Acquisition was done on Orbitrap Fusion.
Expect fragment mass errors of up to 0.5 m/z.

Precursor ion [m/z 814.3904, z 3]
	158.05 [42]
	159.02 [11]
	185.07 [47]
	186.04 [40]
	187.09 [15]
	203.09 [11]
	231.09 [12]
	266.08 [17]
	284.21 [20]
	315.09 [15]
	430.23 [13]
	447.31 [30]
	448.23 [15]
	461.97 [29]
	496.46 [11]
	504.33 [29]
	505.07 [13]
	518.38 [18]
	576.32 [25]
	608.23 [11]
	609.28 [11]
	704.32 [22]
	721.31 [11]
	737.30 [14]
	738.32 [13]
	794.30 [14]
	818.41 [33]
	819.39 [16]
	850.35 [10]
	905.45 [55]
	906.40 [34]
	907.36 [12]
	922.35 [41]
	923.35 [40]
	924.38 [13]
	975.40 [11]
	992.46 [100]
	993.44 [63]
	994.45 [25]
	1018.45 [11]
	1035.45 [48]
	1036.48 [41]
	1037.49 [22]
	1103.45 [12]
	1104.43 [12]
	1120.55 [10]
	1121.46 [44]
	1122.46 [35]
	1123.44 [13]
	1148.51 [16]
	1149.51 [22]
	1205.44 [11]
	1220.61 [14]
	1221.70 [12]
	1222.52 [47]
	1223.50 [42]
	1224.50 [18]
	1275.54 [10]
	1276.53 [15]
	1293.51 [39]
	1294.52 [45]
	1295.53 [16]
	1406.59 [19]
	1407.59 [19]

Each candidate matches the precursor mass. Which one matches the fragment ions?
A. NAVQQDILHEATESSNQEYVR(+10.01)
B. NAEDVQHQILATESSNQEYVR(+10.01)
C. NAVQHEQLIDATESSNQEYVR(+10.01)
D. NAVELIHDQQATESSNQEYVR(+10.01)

B - NAEDVQHQILATESSNQEYVR(+10.01). Compare the matched b and y ions: 14 for A, 22 for B, 14 for C and 14 for D.

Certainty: high
Fragment annotation: 158.05 a2 | 185.07 y1 | 266.08 y2-18 | 284.21 y2 | 315.09 b3 | 430.23 y3-17 or b4 | 447.31 y3 | 461.97 b8(2+) | 518.38 b9(2+) | 576.32 y4 | 704.32 y5 | 794.30 b7 | 818.41 y6 | 819.39 y6 M+1 | 905.45 y7 | 906.40 y7 M+1 | 922.35 b8 | 975.40 y8-17 | 992.46 y8 | 993.44 y8 M+1 | 1018.45 b9-17 | 1035.45 b9 | 1103.45 y9-18 | 1104.43 y9-17 | 1121.46 y9 | 1122.46 y9 M+1 | 1148.51 b10 | 1222.52 y10 | 1223.50 y10 M+1 | 1275.54 y11-18 | 1276.53 y11-17 | 1293.51 y11 | 1406.59 y12 | 1407.59 y12 M+1